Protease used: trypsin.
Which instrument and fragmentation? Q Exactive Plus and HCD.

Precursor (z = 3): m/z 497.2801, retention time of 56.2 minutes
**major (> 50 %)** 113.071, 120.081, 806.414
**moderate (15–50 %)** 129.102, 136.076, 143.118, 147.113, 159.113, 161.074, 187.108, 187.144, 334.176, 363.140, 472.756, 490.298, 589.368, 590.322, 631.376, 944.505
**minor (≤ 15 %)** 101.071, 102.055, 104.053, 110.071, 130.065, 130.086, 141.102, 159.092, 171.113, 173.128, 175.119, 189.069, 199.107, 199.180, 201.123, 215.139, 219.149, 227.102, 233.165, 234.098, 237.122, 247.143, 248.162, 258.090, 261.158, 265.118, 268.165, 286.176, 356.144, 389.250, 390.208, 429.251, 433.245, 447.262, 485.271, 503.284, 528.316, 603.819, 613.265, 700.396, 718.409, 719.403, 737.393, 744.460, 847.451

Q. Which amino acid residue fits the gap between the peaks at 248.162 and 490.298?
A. The peaks are 242.136 apart, matching lysine (K) with a diglycine remnant of ubiquitin with residue mass 242.138.

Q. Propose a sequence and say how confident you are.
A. VSVFLPEEVK[+114.0429]TK (99%)

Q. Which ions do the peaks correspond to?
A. 147.113: y1 +K; 248.162: y2 +T; 490.298: y3 +K[+114.0429]; 589.368: y4 +V; 718.409: y5 +E; 847.451: y6 +E; 944.505: y7 +P; 472.756: y7(2+); 187.108: b2 +VS; 286.176: b3 +V; 433.245: b4 +F; 129.102: y1-H2O; 130.086: y1-NH3; 700.396: y5-H2O; 268.165: b3-H2O; 528.316: b5-H2O; 159.113: a2; 334.176: int. SVF; 356.144: int. PEE; 447.262: int. SVFL; 102.055: immonium E; 120.081: immonium F

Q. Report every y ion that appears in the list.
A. y1, y2, y3, y4, y5, y6 and y7.

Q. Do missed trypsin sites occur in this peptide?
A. Zero.

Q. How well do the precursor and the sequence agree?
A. Taking 497.2802 as the calculated m/z, the error equals -0.2 ppm.

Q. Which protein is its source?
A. Plasma membrane-associated cation-binding protein 1 (PCAP1, Q96262), residues 126 to 137; the same sequence is also encoded elsewhere (other genes: 3).